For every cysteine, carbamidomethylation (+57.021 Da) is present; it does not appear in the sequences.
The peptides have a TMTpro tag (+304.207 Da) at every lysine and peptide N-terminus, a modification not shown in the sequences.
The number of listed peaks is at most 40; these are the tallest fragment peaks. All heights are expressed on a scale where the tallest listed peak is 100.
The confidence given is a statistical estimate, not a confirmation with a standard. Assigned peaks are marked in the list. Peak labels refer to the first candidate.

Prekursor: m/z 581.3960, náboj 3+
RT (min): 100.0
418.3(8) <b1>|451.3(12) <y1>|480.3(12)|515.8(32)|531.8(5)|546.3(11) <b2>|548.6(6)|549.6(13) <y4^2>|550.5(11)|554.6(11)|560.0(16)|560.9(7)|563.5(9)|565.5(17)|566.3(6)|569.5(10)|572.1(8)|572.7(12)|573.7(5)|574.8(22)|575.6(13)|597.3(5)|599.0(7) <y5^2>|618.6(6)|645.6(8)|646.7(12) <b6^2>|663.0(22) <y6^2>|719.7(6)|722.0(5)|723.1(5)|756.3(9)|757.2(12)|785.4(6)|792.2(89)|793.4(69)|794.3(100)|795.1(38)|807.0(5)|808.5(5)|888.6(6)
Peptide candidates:
  LQVTLKK [85%]
  LQVTIKK [5%]
Modifications: only the fixed ones
Molecular formula: C62[13C]21H147N13[15N]6O19
Calculated mass: 1741.1647 Da
Precursor mass error: +0.8 ppm
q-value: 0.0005
Neutral mass: 1741.166 Da
Residues the ladder does not order: T4-K6

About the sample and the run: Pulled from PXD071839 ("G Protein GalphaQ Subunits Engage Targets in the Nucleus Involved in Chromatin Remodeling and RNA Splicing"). The sample was obtained from Homo sapiens. The sample: strain: HEK293A; material: cells; extract: streptavidin pulldown of biotinylated proteins; multiplexed conditions: Galphaq(Q209L)-TurboID, Galphaq(wild type)-TurboID, TurboID-CaaX control. Digestion was done with trypsin. Mass spectrometer: Orbitrap Fusion. Fragmentation method: CID. Fragments were measured at unit resolution, so match them within 0.5 m/z.